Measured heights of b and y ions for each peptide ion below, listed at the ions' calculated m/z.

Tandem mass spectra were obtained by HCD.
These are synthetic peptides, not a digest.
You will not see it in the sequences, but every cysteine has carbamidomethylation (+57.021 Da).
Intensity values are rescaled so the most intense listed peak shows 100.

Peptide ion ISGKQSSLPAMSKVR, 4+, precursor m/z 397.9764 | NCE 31
394.726 100 "y7(2+)", 788.445 49 "y7", 620.355 41 "y5", 489.314 40 "y4", 691.392 33 "y6", 175.119 18 "y1", 688.362 14 "b7", 492.605 11 "y14(3+)", 402.282 9 "y3", 274.187 8 "y2"
538.300 7 "y10(2+)", 201.123 6 "b2", 310.681 6 "y5(2+)", 346.200 6 "y6(2+)", 451.268 5 "y8(2+)", 245.161 4 "y4(2+)", 444.587 3 "y12(3+)", 463.594 3 "y13(3+)", 601.330 3 "b6", 602.329 3 "y11(2+)"
263.486 2 "y7(3+)", 344.685 2 "b7(2+)", 514.298 2 "b5", 494.784 1 "y9(2+)"

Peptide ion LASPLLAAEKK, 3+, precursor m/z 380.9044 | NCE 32
546.325 100 "y5", 659.409 83 "y6", 275.208 58 "y2", 435.276 58 "y8(2+)", 475.287 47 "y4", 185.128 44 "b2", 772.493 36 "y7", 147.113 21 "y1", 482.297 20 "b5", 369.213 16 "b4"
404.250 14 "y3", 869.545 14 "y8", 272.160 13 "b3", 478.792 11 "y9(2+)", 273.666 6 "y5(2+)", 238.147 4 "y4(2+)", 330.208 3 "y6(2+)", 386.750 3 "y7(2+)", 514.311 2 "y10(2+)"

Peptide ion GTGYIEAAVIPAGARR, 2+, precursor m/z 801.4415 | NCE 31
627.369 100 "y6", 491.301 70 "y10(2+)", 1110.638 48 "y11", 175.119 44 "y1", 981.595 42 "y10", 910.558 39 "y9", 379.161 37 "b4", 740.453 35 "y7", 839.521 34 "y8", 722.407 29 "y14(2+)"
612.365 28 "y12(2+)", 555.823 23 "y11(2+)", 763.362 21 "b8", 862.430 20 "b9", 492.245 16 "b5", 1223.722 16 "y12", 1427.764 16 "b15", 693.896 12 "y13(2+)", 692.325 11 "b7", 455.783 8 "y9(2+)"
621.288 8 "b6", 772.931 7 "y15(2+)", 975.515 7 "b10", 159.076 2 "b2", 331.220 2 "y2", 459.279 2 "y4"

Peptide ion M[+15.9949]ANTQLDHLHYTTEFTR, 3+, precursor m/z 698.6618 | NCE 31
938.453 100 "y15(2+)", 881.431 89 "y14(2+)", 917.436 83 "y7", 1054.495 72 "y8", 219.080 54 "b2", 653.325 54 "y5", 652.823 51 "y10(2+)", 754.373 51 "y6", 973.971 47 "y16(2+)", 766.878 43 "y12(2+)"
527.751 30 "y8(2+)", 710.336 30 "y11(2+)", 830.908 23 "y13(2+)", 1167.579 20 "y9", 423.235 18 "y3", 333.123 15 "b3", 584.293 12 "y9(2+)", 1304.638 12 "y10", 175.119 11 "y1", 552.278 9 "y4"
1532.749 7 "y12", 927.399 6 "b8", 1419.665 6 "y11", 464.203 5 "b8(2+)", 589.275 5 "b10(2+)", 520.745 4 "b9(2+)", 790.340 4 "b7", 434.170 3 "b4", 562.229 3 "b5", 1040.483 3 "b9"
1177.542 3 "b10"

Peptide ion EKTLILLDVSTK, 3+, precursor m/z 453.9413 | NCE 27
549.288 100 "y5", 662.372 87 "y6", 585.361 33 "b5", 434.261 32 "y4", 775.456 29 "y7", 335.193 26 "y3", 698.445 20 "b6", 472.277 14 "b4", 258.145 10 "b2", 248.160 9 "y2"
331.690 8 "y6(2+)", 147.113 6 "y1", 388.232 4 "y7(2+)", 349.726 2 "b6(2+)", 926.556 2 "b8", 293.184 1 "b5(2+)", 359.193 1 "b3"

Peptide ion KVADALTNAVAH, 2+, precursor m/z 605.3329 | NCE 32
156.077 100 "y1", 227.114 61 "y2", 982.495 53 "y10", 612.310 21 "y6", 796.431 20 "y8", 884.484 18 "b9", 1081.564 17 "y11", 1054.589 16 "b11", 911.458 15 "y9", 326.182 13 "y3"
228.171 12 "b2", 414.235 12 "b4", 725.394 12 "y7", 511.262 11 "y5", 397.219 9 "y4", 598.356 9 "b6", 813.446 8 "b8", 299.208 6 "b3", 485.272 6 "b5", 442.745 5 "b9(2+)"
699.404 4 "b7"